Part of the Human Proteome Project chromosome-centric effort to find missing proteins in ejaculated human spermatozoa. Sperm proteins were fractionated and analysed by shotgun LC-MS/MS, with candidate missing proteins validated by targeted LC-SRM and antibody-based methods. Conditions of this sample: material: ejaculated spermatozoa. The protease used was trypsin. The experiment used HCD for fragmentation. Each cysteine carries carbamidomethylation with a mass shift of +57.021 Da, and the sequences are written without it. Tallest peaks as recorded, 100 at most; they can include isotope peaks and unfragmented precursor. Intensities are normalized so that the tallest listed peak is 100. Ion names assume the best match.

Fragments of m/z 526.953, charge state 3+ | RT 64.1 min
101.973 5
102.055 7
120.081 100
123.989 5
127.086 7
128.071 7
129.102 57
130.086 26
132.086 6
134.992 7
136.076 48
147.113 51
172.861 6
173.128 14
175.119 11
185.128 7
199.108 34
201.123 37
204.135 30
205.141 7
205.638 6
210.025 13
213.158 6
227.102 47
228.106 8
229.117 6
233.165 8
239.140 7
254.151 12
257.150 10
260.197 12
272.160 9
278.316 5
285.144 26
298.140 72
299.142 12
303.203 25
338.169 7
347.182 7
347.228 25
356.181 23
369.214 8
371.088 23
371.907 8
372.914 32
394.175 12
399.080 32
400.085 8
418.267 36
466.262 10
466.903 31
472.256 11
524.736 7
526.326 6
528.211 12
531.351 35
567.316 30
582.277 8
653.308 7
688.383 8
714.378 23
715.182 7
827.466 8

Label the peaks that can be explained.
147.11: y1+
204.14: y2+
303.20: y3+
466.26: y4+
567.32: y5+
714.38: y6+
827.47: y7+
285.14: b2+
356.18: b3+
582.28: b5+
653.31: b6+
129.10: y1-H2O+
130.09: y1-NH3+
338.17: b3-H2O+
257.15: a2+
298.14: internal APE
102.06: imm E
120.08: imm F
136.08: imm Y
299.14: internal APE M+1

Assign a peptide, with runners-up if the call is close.
(ac)-ELAPEAVLFTYVGK
Est. probability: 0.99
Alternative assignments: n/a

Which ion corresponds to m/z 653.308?
The identity of the m/z 653.308 peak is b6+: the first 6 residues (ELAPEA), charge 1+.